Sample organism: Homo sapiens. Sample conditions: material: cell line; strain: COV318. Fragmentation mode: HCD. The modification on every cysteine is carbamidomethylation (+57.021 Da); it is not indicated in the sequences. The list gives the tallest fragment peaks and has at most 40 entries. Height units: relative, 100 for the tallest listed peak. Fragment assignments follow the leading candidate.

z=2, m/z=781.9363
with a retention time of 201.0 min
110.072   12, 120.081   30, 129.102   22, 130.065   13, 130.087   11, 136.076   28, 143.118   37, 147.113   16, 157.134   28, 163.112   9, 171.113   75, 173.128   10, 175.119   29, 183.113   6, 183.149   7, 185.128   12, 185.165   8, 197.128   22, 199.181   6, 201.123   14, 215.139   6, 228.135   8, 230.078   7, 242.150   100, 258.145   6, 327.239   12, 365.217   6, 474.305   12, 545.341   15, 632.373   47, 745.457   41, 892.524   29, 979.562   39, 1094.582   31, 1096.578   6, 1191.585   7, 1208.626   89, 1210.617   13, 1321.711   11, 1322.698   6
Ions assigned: 175.119 -> y1; 474.305 -> y4; 545.341 -> y5; 632.373 -> y6; 745.457 -> y7; 892.524 -> y8; 979.562 -> y9; 1094.582 -> y10; 1208.626 -> y11; 1321.711 -> y12; 171.113 -> b2; 242.150 -> b3; 143.118 -> a2; 157.134 -> int(LA-CO); 173.128 -> int(LS-CO); 183.113 -> int(LS-H2O); 185.128 -> int(LA); 201.123 -> int(LS); 228.135 -> int(IN); 230.078 -> int(ND); 120.081 -> immonium F
Putative IDs:
  GLAINDSFLSASLVR (strong)
PTMs: none
Chemical formula: C69H115N19O22
Monoisotopic mass: 1561.8464 Da
Precursor mass error: +7.4 ppm
Share of listed intensity explained: 76%
Observed mass: 1561.858 Da
Stretches of unproven order: G1-L2, S12-V14